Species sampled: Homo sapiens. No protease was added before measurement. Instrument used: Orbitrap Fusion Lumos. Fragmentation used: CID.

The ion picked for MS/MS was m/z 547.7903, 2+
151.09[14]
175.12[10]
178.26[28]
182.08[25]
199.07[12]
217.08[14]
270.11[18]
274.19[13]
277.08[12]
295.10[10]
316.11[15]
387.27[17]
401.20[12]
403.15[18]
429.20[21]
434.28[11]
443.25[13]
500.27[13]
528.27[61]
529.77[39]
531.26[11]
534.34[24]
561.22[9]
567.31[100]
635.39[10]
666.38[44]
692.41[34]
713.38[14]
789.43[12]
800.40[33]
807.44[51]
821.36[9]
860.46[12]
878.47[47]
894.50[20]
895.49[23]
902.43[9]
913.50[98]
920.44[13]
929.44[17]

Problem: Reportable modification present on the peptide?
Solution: No.

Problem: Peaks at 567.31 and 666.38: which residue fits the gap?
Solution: The distance between the peaks is 99.07, which fits the residue mass of valine (V), 99.07.

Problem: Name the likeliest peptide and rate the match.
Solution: AEDLVGKSLY
Probability correct: 99%
Close rivals: none found

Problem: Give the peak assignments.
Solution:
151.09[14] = n/a
175.12[10] = n/a
178.26[28] = n/a
182.08[25] = y1
199.07[12] = n/a
217.08[14] = n/a
270.11[18] = n/a
274.19[13] = n/a
277.08[12] = n/a
295.10[10] = n/a
316.11[15] = b3
387.27[17] = n/a
401.20[12] = a4
403.15[18] = n/a
429.20[21] = b4
434.28[11] = n/a
443.25[13] = n/a
500.27[13] = a5
528.27[61] = b5
529.77[39] = n/a
531.26[11] = n/a
534.34[24] = n/a
561.22[9] = n/a
567.31[100] = y5
635.39[10] = n/a
666.38[44] = y6
692.41[34] = n/a
713.38[14] = b7
789.43[12] = n/a
800.40[33] = n/a
807.44[51] = n/a
821.36[9] = n/a
860.46[12] = n/a
878.47[47] = n/a
894.50[20] = y8
895.49[23] = b9-H2O
902.43[9] = n/a
913.50[98] = b9
920.44[13] = n/a
929.44[17] = n/a
Likely also present: DTADGTFLVR (2+, m/z 547.78): y1 175.12, b2 217.08, y2 274.19, y3 387.27, b4 403.15, y4 534.34, b6 561.22, y5 635.39, y6 692.41, y7 807.44, b8 821.36, y8 878.47, b9 920.44